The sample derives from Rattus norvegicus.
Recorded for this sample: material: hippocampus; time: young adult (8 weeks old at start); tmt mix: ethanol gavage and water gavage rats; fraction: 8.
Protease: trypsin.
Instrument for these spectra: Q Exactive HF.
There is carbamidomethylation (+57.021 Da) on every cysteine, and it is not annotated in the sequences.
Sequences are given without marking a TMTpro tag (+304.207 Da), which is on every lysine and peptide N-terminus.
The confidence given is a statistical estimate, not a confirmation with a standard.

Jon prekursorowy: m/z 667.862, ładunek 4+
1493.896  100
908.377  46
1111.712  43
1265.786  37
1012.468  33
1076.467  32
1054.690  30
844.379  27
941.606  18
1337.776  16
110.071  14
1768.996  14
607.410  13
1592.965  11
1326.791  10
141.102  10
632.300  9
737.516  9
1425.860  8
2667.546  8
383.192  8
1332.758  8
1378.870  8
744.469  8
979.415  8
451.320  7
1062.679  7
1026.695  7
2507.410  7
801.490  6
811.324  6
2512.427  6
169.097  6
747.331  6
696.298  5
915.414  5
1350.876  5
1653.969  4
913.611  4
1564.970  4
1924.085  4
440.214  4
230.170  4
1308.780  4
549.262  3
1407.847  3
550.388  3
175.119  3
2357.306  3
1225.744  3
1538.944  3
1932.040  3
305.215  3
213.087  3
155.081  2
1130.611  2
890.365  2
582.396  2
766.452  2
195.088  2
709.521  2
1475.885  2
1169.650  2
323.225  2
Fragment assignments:
y1 175.119
y5 549.262
y6 696.298
y7 811.324
y8 908.377
y9 979.415
y10 1076.467
b1 737.516
b3 941.606
b4 1054.690
b5 1111.712
b7 1265.786
b8 1378.870
b9 1493.896
b10 1592.965
y6-64 632.300
y7-64 747.331
y8-64 844.379
y8-18 890.365
y9-64 915.414
y10-64 1012.468
b9-18 1475.885
a1 709.521
a3 913.611
a4 1026.695
a8 1350.876
a10 1564.970
int PA-28 141.102
int GP 155.081
int PA 169.097
int PD 213.087
int PGID 383.192
cleaved tag 305.215
Plausible peptides:
#1 KGFIGPGIDVPAPDM[Oxidation]STGER, very strong
PTMs: oxidation on M15
Chemical formula: C105[13C]14H192N26[15N]4O36S
Share of listed intensity explained: 73%
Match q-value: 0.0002
Protein match: Glutamate dehydrogenase 1, mitochondrial (Glud1, P10860)
Position in protein: 212-231
Species: Rattus norvegicus
Measured neutral mass: 2667.419 Da